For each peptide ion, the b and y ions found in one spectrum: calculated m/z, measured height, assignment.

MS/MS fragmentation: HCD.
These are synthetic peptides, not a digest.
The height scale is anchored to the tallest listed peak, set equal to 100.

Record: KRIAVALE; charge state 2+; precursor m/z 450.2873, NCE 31
148.060 : 47% "y1"
261.145 : 25% "y2"
284.700 : 4% "b5++"
285.203 : 4% "b2"
320.219 : 9% "b6++"
332.182 : 1% "y3"
376.761 : 6% "b7++"
398.287 : 2% "b3"
469.325 : 11% "b4"
568.393 : 25% "b5"
639.430 : 100% "b6"
752.514 : 29% "b7"

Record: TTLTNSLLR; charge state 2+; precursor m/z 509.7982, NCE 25
203.103 : 47% "b2"
288.203 : 7% "y2"
316.187 : 4% "b3"
352.208 : 1% "y6++"
401.287 : 5% "y3"
408.751 : 22% "y7++"
417.234 : 5% "b4"
459.274 : 6% "y8++"
488.319 : 12% "y4"
602.362 : 35% "y5"
703.410 : 87% "y6"
816.494 : 100% "y7"
917.541 : 6% "y8"

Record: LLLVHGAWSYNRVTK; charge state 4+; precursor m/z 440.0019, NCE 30
147.113 : 15% "y1"
227.175 : 30% "b2"
248.160 : 8% "y2"
347.229 : 2% "y3"
390.722 : 5% "y6++"
434.238 : 9% "y7++"
440.227 : 100% "y11+++"
473.249 : 18% "y12+++"
489.282 : 3% "b9++"
503.330 : 3% "y4"
510.944 : 22% "y13+++"
527.277 : 12% "y8++"
548.639 : 15% "y14+++"
562.796 : 5% "y9++"
591.307 : 50% "y10++"
617.373 : 15% "y5"
659.836 : 83% "y11++"
709.370 : 27% "y12++"
765.912 : 6% "y13++"
780.436 : 14% "y6"
867.468 : 20% "y7"
1053.548 : 8% "y8"
1124.585 : 5% "y9"
1181.606 : 13% "y10"

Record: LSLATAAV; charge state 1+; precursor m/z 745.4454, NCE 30
201.123 : 16% "b2"
314.207 : 56% "b3"
361.208 : 16% "y4"
385.245 : 19% "b4"
432.245 : 39% "y5"
486.292 : 15% "b5"
545.329 : 44% "y6"
557.329 : 62% "b6"
628.366 : 100% "b7"

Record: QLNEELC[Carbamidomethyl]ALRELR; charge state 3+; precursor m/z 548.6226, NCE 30
175.119 : 5% "y1"
242.150 : 6% "b2"
287.177 : 1% "y4++"
288.203 : 16% "y2"
343.719 : 2% "y5++"
379.238 : 7% "y6++"
459.253 : 21% "y7++"
515.795 : 40% "y8++"
580.316 : 44% "y9++"
644.838 : 38% "y10++"
701.859 : 100% "y11++"
758.401 : 14% "y12++"

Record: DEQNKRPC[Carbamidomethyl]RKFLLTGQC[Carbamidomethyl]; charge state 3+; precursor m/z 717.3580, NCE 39
179.048 : 100% "y1"
245.077 : 10% "b2"
307.107 : 2% "y2"
364.129 : 1% "y3"
373.135 : 4% "b3"
386.191 : 1% "b6++"
487.178 : 1% "b4"
592.783 : 3% "b9++"
656.831 : 5% "b10++"
730.365 : 5% "b11++"
768.400 : 1% "y12++"
771.374 : 4% "b6"
786.907 : 7% "b12++"
843.449 : 5% "b13++"
893.973 : 2% "b14++"
922.483 : 9% "b15++"
986.513 : 4% "b16++"
1184.559 : 1% "b9"

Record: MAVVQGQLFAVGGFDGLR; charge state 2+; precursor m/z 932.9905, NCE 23
175.119 : 7% "y1"
203.085 : 7% "b2"
302.153 : 30% "b3"
345.224 : 10% "y3"
401.222 : 24% "b4"
460.251 : 8% "y4"
529.280 : 23% "b5"
586.302 : 8% "b6"
607.320 : 4% "y5"
664.341 : 18% "y6"
714.360 : 15% "b7"
721.363 : 100% "y7"
732.883 : 17% "y14++"
782.418 : 32% "y15++"
820.431 : 35% "y8"
827.444 : 31% "b8"
831.952 : 9% "y16++"
867.470 : 3% "y17++"
891.468 : 46% "y9"
974.513 : 21% "b9"
1038.537 : 52% "y10"
1045.550 : 23% "b10"
1144.618 : 34% "b11"
1151.621 : 24% "y11"
1201.640 : 7% "b12"
1279.679 : 8% "y12"
1336.701 : 41% "y13"
1405.730 : 3% "b14"
1464.759 : 18% "y14"
1563.828 : 3% "y15"

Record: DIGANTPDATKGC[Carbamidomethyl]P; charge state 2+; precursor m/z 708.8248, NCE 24
116.071 : 24% "y1"
229.118 : 13% "b2"
276.101 : 4% "y2"
286.140 : 21% "b3"
333.123 : 2% "y3"
357.177 : 19% "b4"
423.195 : 7% "y8++"
461.218 : 5% "y4"
471.220 : 10% "b5"
473.719 : 2% "y9++"
562.265 : 7% "y5"
566.259 : 3% "y11++"
572.267 : 32% "b6"
594.769 : 11% "y12++"
633.302 : 5% "y6"
651.293 : 19% "b13++"
748.329 : 4% "y7"
845.382 : 100% "y8"
946.430 : 22% "y9"
1060.473 : 23% "y10"
1131.510 : 3% "y11"
1141.548 : 3% "b12"
1188.531 : 8% "y12"
1301.615 : 13% "y13"

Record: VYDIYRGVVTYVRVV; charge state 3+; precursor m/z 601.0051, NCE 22
263.139 : 21% "b2"
318.197 : 2% "y5++"
368.721 : 7% "y6++"
373.256 : 2% "y3"
378.166 : 8% "b3"
405.711 : 1% "b6++"
418.255 : 4% "y7++"
472.324 : 9% "y4"
483.756 : 9% "b8++"
491.250 : 2% "b4"
533.290 : 6% "b9++"
574.351 : 2% "y10++"
583.814 : 4% "b10++"
635.388 : 10% "y5"
655.883 : 15% "y11++"
712.425 : 12% "y12++"
736.435 : 16% "y6"
769.938 : 100% "y13++"
835.504 : 6% "y7"
842.464 : 1% "b14++"
851.470 : 23% "y14++"
867.436 : 2% "b7"
966.504 : 7% "b8"
1065.573 : 3% "b9"

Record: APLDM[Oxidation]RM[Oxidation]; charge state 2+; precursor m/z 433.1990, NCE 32
166.053 : 2% "y1"
169.097 : 21% "b2"
282.181 : 2% "b3"
322.154 : 1% "y2"
349.154 : 3% "y5++"
397.208 : 2% "b4"
397.680 : 100% "y6++"
469.190 : 17% "y3"
584.217 : 34% "y4"
697.301 : 36% "y5"
794.354 : 8% "y6"

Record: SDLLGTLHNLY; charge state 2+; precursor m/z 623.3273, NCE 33
182.081 : 48% "y1"
203.066 : 45% "b2"
295.165 : 11% "y2"
316.150 : 100% "b3"
409.214 : 28% "y7++"
522.298 : 13% "y9++"
546.267 : 36% "y4"
659.351 : 10% "y5"
817.420 : 78% "y7"
930.504 : 33% "y8"
951.489 : 20% "b9"
1064.573 : 11% "b10"